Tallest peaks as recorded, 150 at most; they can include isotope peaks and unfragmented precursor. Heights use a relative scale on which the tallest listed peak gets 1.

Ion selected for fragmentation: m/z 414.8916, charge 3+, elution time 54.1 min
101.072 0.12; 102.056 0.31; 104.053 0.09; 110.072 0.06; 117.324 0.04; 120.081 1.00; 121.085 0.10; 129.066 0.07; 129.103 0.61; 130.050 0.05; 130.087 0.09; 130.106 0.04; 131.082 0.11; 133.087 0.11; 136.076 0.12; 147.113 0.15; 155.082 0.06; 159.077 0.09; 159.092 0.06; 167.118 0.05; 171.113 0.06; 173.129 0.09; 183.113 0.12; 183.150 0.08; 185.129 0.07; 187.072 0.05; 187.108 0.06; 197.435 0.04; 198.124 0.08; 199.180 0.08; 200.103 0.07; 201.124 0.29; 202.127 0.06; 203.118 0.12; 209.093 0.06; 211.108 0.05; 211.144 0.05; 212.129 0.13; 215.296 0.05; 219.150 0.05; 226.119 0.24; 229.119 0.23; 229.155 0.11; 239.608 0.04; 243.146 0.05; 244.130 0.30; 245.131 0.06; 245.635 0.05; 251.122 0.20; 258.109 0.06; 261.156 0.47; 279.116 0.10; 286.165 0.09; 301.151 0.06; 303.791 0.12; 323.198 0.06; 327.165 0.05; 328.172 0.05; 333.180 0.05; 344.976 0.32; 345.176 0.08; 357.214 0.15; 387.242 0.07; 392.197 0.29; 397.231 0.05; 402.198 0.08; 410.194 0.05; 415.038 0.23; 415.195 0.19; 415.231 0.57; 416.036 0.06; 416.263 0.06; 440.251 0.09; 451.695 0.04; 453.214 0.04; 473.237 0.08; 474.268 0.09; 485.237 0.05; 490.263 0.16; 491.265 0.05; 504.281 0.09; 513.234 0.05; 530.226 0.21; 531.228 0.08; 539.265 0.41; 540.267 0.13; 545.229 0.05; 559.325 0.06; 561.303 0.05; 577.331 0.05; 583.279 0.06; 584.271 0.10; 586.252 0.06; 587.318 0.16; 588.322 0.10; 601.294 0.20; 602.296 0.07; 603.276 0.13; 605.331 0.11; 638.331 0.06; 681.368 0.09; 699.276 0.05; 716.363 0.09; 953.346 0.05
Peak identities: immonium M = 104.05, immonium F = 120.08, immonium F 13C = 121.09, y1-18 = 129.10, y1-17 = 130.09, y1-18 13C = 130.11, y2^2 = 131.08, y1 = 147.11, b2-18 = 226.12, y2-18 = 243.15, b2 = 244.13, b2 13C = 245.13, y2 = 261.16, b3 = 357.21, y3 = 392.20, b4 = 504.28, y4 = 539.27, y4 13C = 540.27, a5 = 577.33, b5-18 = 587.32, b5-18 13C = 588.32, b5 = 605.33, y5 = 638.33
First choice: KDLFTVFMNK
Reliability: secure, 99%
Modifications: none | Formula: C58H91N13O15S | Precursor error: +4.1 ppm | Share of listed intensity explained: 38% | Backbone bonds with an ion: 8 of 9 | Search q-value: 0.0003 | Source protein: Uncharacterized protein LOC116290940 isoform X2 (LOC116290940, A0A6P8HMQ2) | Protein positions: 1524-1533 | Neutral mass: 1241.653 Da | Order taken from the database: K1-D2

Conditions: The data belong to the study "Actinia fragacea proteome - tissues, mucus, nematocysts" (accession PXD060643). The sample was prepared from Actinia fragacea. The sample: extract: SDT buffer protein extract, trypsin digest. The protease used was trypsin. Instrument: Q Exactive HF, HCD.